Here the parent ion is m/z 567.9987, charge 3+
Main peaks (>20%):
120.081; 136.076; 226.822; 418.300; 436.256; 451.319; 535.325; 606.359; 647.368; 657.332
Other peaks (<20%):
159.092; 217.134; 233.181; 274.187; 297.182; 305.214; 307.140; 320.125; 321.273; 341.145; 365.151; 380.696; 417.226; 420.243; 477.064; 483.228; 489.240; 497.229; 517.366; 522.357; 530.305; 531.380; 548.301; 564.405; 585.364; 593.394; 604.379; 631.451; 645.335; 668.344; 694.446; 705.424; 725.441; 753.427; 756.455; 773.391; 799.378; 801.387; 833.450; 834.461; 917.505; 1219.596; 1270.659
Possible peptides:
#1 [+304.2071]-QDVWLYAAK[+304.2071] [98%]
Theoretical neutral mass: 1700.9747 Da
Precursor mass error: -0.2 ppm
Cleavages seen: 7 of 8
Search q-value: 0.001
From protein: Pirin family protein (Bd3684, Q6MH72)
Residues: 161-169
Neutral mass: 1700.974 Da
Residues whose order the peaks leave open: Q1-D2
Fragment annotation:
136.076  Imm-Y
159.092  Imm-W
305.214  tag ion
451.319  y1+
522.357  y2+
548.301  b2+
593.394  y3+
647.368  b3+
756.455  y4+
833.450  b4+

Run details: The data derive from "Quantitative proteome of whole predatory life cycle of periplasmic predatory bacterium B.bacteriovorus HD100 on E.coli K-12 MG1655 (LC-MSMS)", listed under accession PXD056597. The sample comes from Bdellovibrio bacteriovorus HD100. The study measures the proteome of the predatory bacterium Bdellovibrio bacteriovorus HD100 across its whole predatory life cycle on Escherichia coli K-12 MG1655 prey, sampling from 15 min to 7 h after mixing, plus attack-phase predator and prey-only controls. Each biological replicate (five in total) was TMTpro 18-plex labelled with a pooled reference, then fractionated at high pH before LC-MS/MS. The sample: strain: HD100 and K-12 MG1655; material: cell pellet; genotype: wild type; medium: Ca/HEPES buffer. Digested with trypsin. The mass spectrometer used for acquisition was Orbitrap Fusion Lumos.